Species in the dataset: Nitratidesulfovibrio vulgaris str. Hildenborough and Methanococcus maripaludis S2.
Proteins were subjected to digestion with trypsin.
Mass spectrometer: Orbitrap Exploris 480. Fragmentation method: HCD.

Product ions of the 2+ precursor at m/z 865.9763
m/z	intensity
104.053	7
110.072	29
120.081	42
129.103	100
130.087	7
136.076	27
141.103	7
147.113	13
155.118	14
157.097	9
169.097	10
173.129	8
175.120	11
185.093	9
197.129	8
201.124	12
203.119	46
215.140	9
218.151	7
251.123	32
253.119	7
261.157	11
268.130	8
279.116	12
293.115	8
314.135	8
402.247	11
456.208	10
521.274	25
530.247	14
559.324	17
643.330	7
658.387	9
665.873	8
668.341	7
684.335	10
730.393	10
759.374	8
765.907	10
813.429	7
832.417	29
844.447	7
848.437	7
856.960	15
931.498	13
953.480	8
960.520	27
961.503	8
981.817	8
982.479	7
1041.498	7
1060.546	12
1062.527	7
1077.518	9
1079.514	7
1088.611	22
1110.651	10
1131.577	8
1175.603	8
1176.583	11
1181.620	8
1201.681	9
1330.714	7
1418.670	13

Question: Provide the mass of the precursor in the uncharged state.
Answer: Neutral mass: 1729.938 Da; formula: (m/z − 1.00728) × 2.

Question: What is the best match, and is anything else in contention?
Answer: SLAEEIKKSVEDINR 0.99

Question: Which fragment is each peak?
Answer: [(173.129, "a2"), (175.120, "y1"), (201.124, "b2"), (402.247, "y3"), (530.247, "b5"), (643.330, "b6"), (665.873, "y11++"), (730.393, "y12++"), (765.907, "y13++"), (832.417, "y7"), (856.960, "parent-H2O++"), (960.520, "y8"), (1088.611, "y9"), (1201.681, "y10"), (1330.714, "y11")]
Likely interfering peptide: ITVNGDAESWVGQNLK (2+, m/z 865.95): y1 147.113, b2 215.140, y5 559.324, y6 658.387, y8 931.498, y9 1060.546, y10 1131.577